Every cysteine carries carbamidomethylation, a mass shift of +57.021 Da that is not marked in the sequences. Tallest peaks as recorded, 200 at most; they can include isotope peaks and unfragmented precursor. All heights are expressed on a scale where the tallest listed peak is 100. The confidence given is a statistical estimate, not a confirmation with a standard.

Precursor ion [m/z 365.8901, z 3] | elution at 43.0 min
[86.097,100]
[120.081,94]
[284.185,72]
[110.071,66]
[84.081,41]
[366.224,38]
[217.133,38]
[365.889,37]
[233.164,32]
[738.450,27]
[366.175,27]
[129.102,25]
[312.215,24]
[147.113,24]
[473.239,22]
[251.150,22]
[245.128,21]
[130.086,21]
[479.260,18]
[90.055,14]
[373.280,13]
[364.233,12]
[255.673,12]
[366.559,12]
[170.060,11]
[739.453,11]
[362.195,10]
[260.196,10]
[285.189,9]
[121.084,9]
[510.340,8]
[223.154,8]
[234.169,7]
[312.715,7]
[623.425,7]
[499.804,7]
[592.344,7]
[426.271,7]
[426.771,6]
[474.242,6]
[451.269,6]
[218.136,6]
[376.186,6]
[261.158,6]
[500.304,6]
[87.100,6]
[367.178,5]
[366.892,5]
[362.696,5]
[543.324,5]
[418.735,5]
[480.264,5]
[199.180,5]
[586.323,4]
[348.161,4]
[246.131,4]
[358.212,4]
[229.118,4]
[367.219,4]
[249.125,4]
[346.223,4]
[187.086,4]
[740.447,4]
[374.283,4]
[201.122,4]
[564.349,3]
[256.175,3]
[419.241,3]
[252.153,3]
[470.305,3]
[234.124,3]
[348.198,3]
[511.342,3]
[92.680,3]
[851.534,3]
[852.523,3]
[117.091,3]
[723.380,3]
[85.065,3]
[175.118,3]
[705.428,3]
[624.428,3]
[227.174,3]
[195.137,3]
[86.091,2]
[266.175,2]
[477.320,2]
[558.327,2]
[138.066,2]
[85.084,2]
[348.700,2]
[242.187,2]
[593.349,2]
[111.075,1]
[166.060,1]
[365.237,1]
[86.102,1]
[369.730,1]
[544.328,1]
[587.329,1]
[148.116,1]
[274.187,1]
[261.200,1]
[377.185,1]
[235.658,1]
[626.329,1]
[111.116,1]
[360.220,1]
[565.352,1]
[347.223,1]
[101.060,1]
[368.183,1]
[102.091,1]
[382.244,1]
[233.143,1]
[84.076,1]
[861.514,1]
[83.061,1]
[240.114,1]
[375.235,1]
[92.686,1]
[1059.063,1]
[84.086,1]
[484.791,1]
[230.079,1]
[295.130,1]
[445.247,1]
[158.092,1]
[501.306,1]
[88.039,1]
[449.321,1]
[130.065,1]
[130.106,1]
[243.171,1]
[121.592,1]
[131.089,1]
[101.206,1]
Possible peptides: {"PFIDLHLLK": "99%"}
Mods: none
Formula: C54H86N12O12
Calculated monoisotopic mass: 1094.6488 Da
Matched intensity: 81%
Bonds covered: 8 of 8
Specificity: one end was not made by the enzyme
Stretches of unproven order: none
Fragment matches: immonium L/I 86.10, immonium F 120.08, immonium H 110.07, immonium K-NH3 84.08, parent^3 M+1 366.22, a2 217.13, parent^3 365.89, int. FI-CO 233.16, y6 738.45, int. DLH 366.18, y1-H2O 129.10, y5^2 312.22, y1 147.11, b4 473.24, int. LH 251.15, b2 245.13, y1-NH3 130.09, int. IDLH 479.26, y3 373.28, int. LHL 364.23, y4^2 255.67, parent^3 M+2 366.56, y6 M+1 739.45, b6^2 362.20, y2 260.20, immonium F M+1 121.08, y4 510.34, int. LH-CO 223.15, int. FI-CO M+1 234.17, y5^2 M+1 312.72, y5 623.43, y8^2 499.80, y7^2 426.27, y7^2 M+1 426.77, b4 M+1 474.24, a2 M+1 218.14, int. FID 376.19, int. FI 261.16, y8^2 M+1 500.30, immonium L/I M+1 87.10, parent^3 M+3 366.89, b6^2 M+1 362.70, b7^2 418.74, int. IDLH M+1 480.26, int. LL-CO 199.18, b5 586.32, b2 M+1 246.13, b3 358.21, int. ID 229.12, y3 M+1 374.28, int. ID-CO 201.12, y4^2 M+1 256.18, b7^2 M+1 419.24, int. LH M+1 252.15, y4 M+1 511.34, y7 851.53, b6 723.38, y5 M+1 624.43, int. LL 227.17, int. LHLL 477.32, a5 558.33, immonium K-NH3 M+1 85.08, y2-H2O 242.19, immonium H M+1 111.08, int. LHL M+1 365.24, y6^2 369.73, b5 M+1 587.33, y1 M+1 148.12, y2 M+1 261.20, a4 445.25, immonium D 88.04, y1-H2O M+1 130.11, y2-NH3 243.17, y1-NH3 M+1 131.09

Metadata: Conditions of this sample: method: data-dependent acquisition. For digestion, trypsin was used. Acquired with HCD fragmentation.